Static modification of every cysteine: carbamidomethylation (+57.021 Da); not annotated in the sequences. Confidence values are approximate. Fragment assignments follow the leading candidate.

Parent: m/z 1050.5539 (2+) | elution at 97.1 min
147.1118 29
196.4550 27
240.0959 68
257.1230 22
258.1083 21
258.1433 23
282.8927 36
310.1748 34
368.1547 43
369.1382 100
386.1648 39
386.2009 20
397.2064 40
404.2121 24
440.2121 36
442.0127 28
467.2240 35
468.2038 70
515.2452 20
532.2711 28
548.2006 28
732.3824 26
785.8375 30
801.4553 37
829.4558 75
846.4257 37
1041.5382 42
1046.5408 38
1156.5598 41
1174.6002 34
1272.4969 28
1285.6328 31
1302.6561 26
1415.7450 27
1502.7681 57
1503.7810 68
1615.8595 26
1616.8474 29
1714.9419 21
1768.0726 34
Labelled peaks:
| m/z | ion |
|---|---|
| 147.1118 | y1 +K |
| 404.2121 | y3 +QE |
| 532.2711 | y4 +Q |
| 732.3824 | y6 +TV |
| 846.4257 | y7 +N |
| 1046.5408 | y9 +SL |
| 1174.6002 | y10 +Q |
| 1302.6561 | y11 +Q |
| 1415.7450 | y12 +L |
| 1502.7681 | y13 +S |
| 1615.8595 | y14 +L |
| 257.1230 | b2 +QQ |
| 386.1648 | b3 +E |
| 258.1433 | y2-H2O |
| 386.2009 | y3-H2O |
| 515.2452 | y4-NH3 |
| 1285.6328 | y11-NH3 |
| 240.0959 | b2-NH3 |
| 368.1547 | b3-H2O |
| 369.1382 | b3-NH3 |
| 467.2240 | b4-H2O |
| 468.2038 | b4-NH3 |
| 1041.5382 | precursor-H2O++ |
| 258.1083 | QE internal |
| 1503.7810 | y13 iso1 |
Peptide: QQEVLSLQQSLNTVQQEK 99%
PTMs: none; Molecular formula: C88H150N26O33; Calculated mass: 2099.0859 Da; Matched intensity: 65%; Bonds covered: 13 of 17; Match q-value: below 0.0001; Protein match: CAP-Gly domain containing linker protein 1 (CLIP1, A0A671VVG4); Location: 796-813; Observed mass: 2099.093 Da

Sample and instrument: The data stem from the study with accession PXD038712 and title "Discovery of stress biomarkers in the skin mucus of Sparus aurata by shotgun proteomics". The sample originates from Sparus aurata. Experimental condition: material: skin mucus; treatment: hypoxia. Proteins were subjected to digestion with trypsin. Which instrument? Q Exactive.